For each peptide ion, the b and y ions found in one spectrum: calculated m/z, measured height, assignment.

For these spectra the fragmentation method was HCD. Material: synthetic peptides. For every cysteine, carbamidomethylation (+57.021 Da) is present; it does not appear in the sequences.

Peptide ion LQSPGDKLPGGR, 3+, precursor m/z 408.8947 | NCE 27
175.119 2 (y1)
193.611 21 (y4^2)
242.150 32 (b2)
250.153 2 (y5^2)
289.162 6 (y3)
314.200 2 (y6^2)
329.182 7 (b3)
371.714 2 (y7^2)
386.215 88 (y4)
400.225 8 (y8^2)
448.751 61 (y9^2)
483.256 14 (b5)
492.267 100 (y10^2)
499.299 13 (y5)
556.296 8 (y11^2)
627.394 6 (y6)
726.378 1 (b7)
742.421 2 (y7)
799.442 5 (y8)
896.495 3 (y9)

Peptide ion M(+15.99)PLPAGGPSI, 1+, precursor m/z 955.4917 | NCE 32
245.095 17 (b2)
316.187 16 (y3)
358.180 29 (b3)
373.208 5 (y4)
430.230 7 (y5)
455.232 3 (b4)
501.267 4 (y6)
526.269 6 (b5)
583.291 3 (b6)
598.320 100 (y7)
640.312 4 (b7)
711.404 9 (y8)
808.456 3 (y9)

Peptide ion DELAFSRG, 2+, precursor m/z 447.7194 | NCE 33
232.140 2 (y2)
245.077 90 (b2)
319.172 16 (y3)
358.161 13 (b3)
429.198 2 (b4)
466.241 61 (y4)
537.278 100 (y5)
650.362 51 (y6)